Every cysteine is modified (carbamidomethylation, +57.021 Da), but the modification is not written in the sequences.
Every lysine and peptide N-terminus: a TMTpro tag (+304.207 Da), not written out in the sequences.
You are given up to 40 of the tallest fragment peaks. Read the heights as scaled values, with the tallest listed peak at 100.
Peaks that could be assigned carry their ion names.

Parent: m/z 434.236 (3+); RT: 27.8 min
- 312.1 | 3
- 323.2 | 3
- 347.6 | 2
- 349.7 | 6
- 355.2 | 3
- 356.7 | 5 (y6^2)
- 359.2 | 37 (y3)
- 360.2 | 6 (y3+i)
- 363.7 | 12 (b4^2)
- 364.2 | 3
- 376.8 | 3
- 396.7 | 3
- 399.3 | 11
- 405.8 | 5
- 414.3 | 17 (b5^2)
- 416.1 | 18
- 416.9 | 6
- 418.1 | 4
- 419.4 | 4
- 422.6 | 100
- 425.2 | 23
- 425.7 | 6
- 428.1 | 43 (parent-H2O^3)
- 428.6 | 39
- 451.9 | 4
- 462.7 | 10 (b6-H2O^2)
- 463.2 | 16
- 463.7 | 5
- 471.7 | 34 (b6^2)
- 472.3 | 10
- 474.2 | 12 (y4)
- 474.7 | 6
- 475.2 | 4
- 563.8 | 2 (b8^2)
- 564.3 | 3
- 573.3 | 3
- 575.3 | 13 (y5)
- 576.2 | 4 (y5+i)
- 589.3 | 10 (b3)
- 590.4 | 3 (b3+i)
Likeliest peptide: VANHTDPSR - 0.99
Calculated monoisotopic mass: 1299.6856 Da
Matched intensity: 42%
Backbone bonds with an ion: 5 of 8
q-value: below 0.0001
From protein: Glycoside hydrolase (KY5_1385c, A0A291Q4G2)
Position in protein: 142-150
Protein's organism: Streptomyces formicae

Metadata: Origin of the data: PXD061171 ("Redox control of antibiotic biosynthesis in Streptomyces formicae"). The specimen is from Streptomyces formicae. Sample details: material: whole-cell biomass; medium: SFM agar; time: 5 days growth. Enzyme: trypsin. Acquisition details: instrument Orbitrap Eclipse, fragmentation CID. Fragments were measured at unit resolution, so match them within 0.5 m/z.